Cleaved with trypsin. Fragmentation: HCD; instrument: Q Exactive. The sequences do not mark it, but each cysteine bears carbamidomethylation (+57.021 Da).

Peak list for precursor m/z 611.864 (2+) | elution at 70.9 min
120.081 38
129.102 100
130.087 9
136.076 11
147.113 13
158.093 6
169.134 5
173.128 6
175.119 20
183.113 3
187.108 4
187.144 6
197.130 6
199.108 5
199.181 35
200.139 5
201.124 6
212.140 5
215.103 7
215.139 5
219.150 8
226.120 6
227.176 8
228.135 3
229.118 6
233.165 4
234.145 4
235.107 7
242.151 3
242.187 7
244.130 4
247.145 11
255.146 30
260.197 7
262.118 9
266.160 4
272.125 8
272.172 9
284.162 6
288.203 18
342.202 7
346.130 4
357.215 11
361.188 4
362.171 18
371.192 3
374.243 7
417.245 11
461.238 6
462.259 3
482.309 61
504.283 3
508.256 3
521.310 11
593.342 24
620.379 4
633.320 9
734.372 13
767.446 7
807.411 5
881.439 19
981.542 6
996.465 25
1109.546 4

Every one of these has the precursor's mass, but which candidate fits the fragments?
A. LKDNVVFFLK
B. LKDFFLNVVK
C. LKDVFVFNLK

Option C, LKDVFVFNLK. Tally of matched b and y ions: 5 for A, 5 for B and 9 for C.

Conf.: 0.99
Annotation:
129.102: y_1-H2O
120.081: imm(F)
147.113: y_1
357.215: b_3
521.310: y_4
130.087: y_1-NH3
260.197: y_2
242.187: b_2
767.446: y_6
374.243: y_3
981.542: y_8
620.379: y_5
504.283: y_4-NH3
Likely interfering peptide: LLDFTTDEIR (2+, m/z 611.82): y_1 175.119, b_2 227.176, y_2 288.203, b_3 342.202, y_3 417.245, y_5 633.320, y_6 734.372, y_7 881.439, y_8 996.465, y_9 1109.546